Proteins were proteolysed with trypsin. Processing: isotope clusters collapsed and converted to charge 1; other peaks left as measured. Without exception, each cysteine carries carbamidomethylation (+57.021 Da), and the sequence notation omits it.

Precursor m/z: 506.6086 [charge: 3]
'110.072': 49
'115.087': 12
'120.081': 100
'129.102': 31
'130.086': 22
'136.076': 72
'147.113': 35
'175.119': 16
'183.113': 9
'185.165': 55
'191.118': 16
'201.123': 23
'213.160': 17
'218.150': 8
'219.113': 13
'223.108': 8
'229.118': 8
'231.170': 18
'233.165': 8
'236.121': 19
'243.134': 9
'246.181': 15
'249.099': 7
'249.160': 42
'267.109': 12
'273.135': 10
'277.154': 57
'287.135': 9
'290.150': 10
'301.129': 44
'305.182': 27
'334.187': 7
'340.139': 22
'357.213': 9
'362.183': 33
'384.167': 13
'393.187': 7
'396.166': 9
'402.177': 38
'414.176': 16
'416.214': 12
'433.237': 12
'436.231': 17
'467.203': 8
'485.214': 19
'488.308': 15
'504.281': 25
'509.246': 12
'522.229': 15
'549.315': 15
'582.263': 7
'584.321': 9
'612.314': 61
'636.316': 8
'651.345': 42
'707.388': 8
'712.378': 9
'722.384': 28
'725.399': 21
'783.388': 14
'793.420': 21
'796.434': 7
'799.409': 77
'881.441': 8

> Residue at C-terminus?
Lysine [K].

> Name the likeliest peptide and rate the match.
HYTPLLAAFAQSAK, probability 0.99

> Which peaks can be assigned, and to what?
120.08 immonium F, 136.08 immonium Y, 612.31 b5, 110.07 immonium H, 301.13 b2, 651.35 y6, 402.18 b3, 147.11 y1, 129.10 y1-H2O, 722.38 y7, 305.18 y3, 504.28 y5, 201.12 y2-NH3, 130.09 y1-NH3, 793.42 y8, 725.40 b6, 191.12 int AF-CO, 384.17 b3-H2O, 219.11 int AF, 416.21 y4-NH3, 433.24 y4, 290.15 int AAF, 273.14 a2, 584.32 a5, 287.14 int AQS, 218.15 y2, 707.39 b6-H2O, 796.43 b7

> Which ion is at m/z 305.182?
The ion y3 gives the peak at m/z 305.182; it corresponds to the last 3 residues (SAK), charge 1+.